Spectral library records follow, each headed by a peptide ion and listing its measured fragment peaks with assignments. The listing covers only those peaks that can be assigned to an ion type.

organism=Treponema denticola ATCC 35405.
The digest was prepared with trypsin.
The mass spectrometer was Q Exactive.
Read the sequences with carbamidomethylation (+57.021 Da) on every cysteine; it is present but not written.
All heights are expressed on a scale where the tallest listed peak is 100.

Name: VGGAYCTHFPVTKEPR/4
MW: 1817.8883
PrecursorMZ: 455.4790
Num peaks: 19
120.081 67 imm. F
129.102 65 a2
136.076 100 imm. Y
157.097 7 b2
173.129 21 VT-CO internal
175.119 20 y1
201.123 12 VT internal
227.102 7 EP internal
239.114 12 TH internal
255.145 7 y2-NH3
257.138 7 HF-CO internal
272.172 49 y2
285.134 9 HF internal
399.144 9 CTH internal
529.311 7 y4
630.357 17 y5
729.426 6 y6
826.478 50 y7
973.544 16 y8
Confidence in the match: almost certain

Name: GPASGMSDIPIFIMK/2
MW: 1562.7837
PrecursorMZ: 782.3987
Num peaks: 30
120.081 28 imm. F
127.087 76 a2
129.102 24 y1-H2O
130.086 14 y1-NH3
141.102 8 PA-CO internal
147.113 26 y1
155.081 100 b2
169.097 12 PA internal
183.149 22 IP-CO internal
198.123 9 a3
208.108 10 b3-H2O
211.144 38 IP internal
226.118 32 b3
233.165 11 IF-CO internal
256.129 9 PAS internal
261.159 14 IF internal
278.153 36 y2
285.156 7 a4
295.140 12 b4-H2O
313.151 10 b4
334.107 6 MSD internal
358.212 66 PIF internal
391.237 17 y3
413.202 6 SDIP internal
471.297 31 IPIF internal
538.305 29 y4
602.338 7 PIFIM internal
748.443 52 y6
816.354 6 b9
1063.585 8 y9
Confidence in the match: almost certain

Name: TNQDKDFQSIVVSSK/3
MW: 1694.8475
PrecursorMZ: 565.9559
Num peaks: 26
120.081 87 imm. F
129.102 86 y1-H2O
130.086 20 y1-NH3
147.113 36 y1
171.149 9 VV-CO internal
173.128 21 SI-CO internal
188.103 8 a2
198.087 11 b2-H2O
199.072 15 b2-NH3
199.144 13 VV internal
201.124 20 SI internal
216.098 29 b2
216.132 12 y2-H2O
234.145 48 y2
244.129 8 DK internal
300.192 24 SIV internal
303.166 9 y3-H2O
321.177 100 y3
402.235 9 y4-H2O
420.245 59 y4
519.314 58 y5
632.397 12 y6
685.276 17 b6-NH3
702.308 8 b6
719.431 36 y7
832.352 8 b7-NH3
Confidence in the match: almost certain

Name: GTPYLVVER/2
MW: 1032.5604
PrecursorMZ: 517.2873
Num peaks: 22
131.081 14 a2
136.076 29 imm. Y
158.092 7 y1-NH3
159.077 12 b2
171.113 10 TP-CO internal
175.119 47 y1
185.164 7 LV-CO internal
199.107 9 TP internal
213.160 7 LV internal
229.117 7 VE internal
233.128 90 PY-CO internal
238.118 9 b3-H2O
261.123 47 PY internal
277.154 9 YL internal
287.135 11 y2-NH3
374.208 18 PYL internal
386.205 11 y3-NH3
403.230 19 y3
502.298 52 y4
615.382 100 y5
778.445 75 y6
875.499 33 y7
Confidence in the match: almost certain

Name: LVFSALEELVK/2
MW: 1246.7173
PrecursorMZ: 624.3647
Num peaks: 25
120.081 81 imm. F
129.102 19 y1-H2O
130.086 9 y1-NH3
147.113 13 y1
185.165 100 a2
207.113 12 FS-CO internal
213.160 34 b2
215.138 11 LE-CO internal
217.097 11 FS-H2O internal
235.108 8 FS internal
243.133 17 LE internal
246.181 11 y2
259.091 11 EE internal
272.161 7 SAL internal
288.134 14 FSA-H2O internal
306.144 8 FSA internal
359.266 12 y3
372.177 21 LEE internal
443.211 8 ALEE internal
488.306 9 y4
617.350 9 y5
730.434 10 y6
801.472 9 y7
888.504 17 y8
1035.571 12 y9
Confidence in the match: almost certain